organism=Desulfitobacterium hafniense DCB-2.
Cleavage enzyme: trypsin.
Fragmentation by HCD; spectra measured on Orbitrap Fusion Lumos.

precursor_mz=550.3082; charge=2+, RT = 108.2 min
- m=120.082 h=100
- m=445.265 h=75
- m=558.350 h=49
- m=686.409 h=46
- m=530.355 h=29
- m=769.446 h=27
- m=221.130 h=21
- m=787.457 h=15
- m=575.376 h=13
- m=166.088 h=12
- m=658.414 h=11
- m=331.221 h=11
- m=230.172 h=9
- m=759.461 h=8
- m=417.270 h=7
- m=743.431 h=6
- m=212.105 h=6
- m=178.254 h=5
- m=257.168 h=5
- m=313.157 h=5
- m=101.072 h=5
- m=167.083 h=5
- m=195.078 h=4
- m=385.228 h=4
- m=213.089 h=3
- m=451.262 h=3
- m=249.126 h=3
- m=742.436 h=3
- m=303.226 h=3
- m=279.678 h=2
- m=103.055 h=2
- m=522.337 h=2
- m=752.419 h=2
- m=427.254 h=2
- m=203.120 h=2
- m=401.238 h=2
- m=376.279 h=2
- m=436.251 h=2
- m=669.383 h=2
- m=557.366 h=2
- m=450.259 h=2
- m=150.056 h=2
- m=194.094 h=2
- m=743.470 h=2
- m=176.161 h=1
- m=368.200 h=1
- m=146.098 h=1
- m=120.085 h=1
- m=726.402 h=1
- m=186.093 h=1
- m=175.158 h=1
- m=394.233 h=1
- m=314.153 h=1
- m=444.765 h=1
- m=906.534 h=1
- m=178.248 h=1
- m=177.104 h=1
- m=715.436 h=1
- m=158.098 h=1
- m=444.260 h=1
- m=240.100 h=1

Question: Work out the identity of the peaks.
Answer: immonium Q (101.07), immonium F (120.08), y1+ (166.09), TF-CO internal (221.13), intact tag (230.17), TF internal (249.13), a1+ (303.23), y2+ (313.16), b1+ (331.22), a2+ (417.27), b2-H2O+ (427.25), b2+ (445.27), a3+ (530.36), b3+ (558.35), a4+ (658.41), b4-NH3+ (669.38), b4+ (686.41), a5+ (759.46), b5-H2O+ (769.45), b5+ (787.46)

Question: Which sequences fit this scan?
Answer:
1. (tmt)-TNLQTFF 0.99